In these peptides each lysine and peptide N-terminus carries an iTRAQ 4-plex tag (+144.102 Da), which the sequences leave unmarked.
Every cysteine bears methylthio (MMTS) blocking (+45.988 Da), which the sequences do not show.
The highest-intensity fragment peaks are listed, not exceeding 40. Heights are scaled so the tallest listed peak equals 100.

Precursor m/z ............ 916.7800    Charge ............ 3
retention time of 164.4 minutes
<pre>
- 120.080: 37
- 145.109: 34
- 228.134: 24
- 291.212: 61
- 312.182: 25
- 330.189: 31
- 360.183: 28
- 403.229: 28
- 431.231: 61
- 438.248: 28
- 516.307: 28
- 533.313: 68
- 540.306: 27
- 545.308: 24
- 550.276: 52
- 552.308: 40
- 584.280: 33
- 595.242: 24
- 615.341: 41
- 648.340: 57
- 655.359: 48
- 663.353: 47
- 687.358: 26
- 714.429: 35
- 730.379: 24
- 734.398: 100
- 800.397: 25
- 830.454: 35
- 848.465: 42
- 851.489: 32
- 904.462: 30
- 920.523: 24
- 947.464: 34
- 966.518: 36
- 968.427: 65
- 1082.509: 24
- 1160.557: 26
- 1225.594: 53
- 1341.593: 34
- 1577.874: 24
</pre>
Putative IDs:
  ANYGLALGNFELDMEDGEINFK 90%
Modifications: only the fixed ones | Formula: C117[13C]6H186N28[15N]2O39S | Matched intensity: 35% | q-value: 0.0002 | Source protein: YbjN domain-containing protein (DN052_07360, A0A2W1KUJ7) | Observed mass: 2747.318 Da | Residues whose order the peaks leave open: A1-N2, Y3-G4, L7-L12, D13-E15, G17-F21
Peaks accounted for: {"120.080": "imm. F", "145.109": "cleaved tag", "291.212": "y(1)", "312.182": "b(2)-H2O", "330.189": "b(2)", "550.276": "b(4)", "663.353": "b(5)", "734.398": "b(6)", "830.454": "b(7)-NH3", "851.489": "y(6)", "966.518": "y(7)", "1341.593": "y(10)"}

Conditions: Derived from Acidithiobacillus ferrooxidans ATCC 53993. Proteins were digested with trypsin. Instrument: TripleTOF 5600.